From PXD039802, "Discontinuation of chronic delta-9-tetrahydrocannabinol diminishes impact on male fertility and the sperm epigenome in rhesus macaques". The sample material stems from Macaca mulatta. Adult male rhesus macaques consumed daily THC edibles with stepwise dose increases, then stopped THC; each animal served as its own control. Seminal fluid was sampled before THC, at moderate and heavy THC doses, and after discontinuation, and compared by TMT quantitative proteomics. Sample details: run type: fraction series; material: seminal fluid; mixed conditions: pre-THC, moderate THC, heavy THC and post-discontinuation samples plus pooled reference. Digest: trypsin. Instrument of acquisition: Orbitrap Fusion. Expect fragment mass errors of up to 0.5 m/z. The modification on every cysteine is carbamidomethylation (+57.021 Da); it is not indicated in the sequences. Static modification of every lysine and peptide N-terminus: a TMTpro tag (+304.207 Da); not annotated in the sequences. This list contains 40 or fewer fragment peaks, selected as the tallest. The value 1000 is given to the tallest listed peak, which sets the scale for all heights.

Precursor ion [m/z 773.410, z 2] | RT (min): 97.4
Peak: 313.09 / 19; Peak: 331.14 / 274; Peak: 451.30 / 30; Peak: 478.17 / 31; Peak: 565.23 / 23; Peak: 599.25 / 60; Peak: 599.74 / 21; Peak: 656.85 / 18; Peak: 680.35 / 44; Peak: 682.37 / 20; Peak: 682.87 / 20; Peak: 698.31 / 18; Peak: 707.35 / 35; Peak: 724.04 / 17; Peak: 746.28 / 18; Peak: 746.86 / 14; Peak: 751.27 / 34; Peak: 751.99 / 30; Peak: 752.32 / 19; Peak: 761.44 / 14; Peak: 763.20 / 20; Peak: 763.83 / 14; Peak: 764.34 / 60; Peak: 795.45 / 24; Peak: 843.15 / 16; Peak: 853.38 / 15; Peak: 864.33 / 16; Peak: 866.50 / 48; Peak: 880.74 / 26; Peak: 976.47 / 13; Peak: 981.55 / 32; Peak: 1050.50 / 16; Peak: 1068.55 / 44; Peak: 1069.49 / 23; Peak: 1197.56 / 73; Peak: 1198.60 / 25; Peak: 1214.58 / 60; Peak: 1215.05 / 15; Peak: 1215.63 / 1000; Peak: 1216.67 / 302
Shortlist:
#1 TLYLADSFPTN [firm, 99%]
Calculated mass: 1544.8047 Da
Share of listed intensity explained: 80%
Bond coverage: 6 of 10
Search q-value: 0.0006
Stretches of unproven order: T1-Y3, P9-N11
Fragment assignments: 331.14 = y3, 478.17 = y4, 565.23 = y5, 680.35 = y6, 751.27 = y7, 682.37 = b3, 795.45 = b4, 866.50 = b5, 981.55 = b6, 1068.55 = b7, 1215.63 = b8, 1050.50 = b7-H2O, 1197.56 = b8-H2O, 764.34 = precursor-H2O++, 1069.49 = b7 isotope, 1198.60 = b8-H2O isotope, 1216.67 = b8 isotope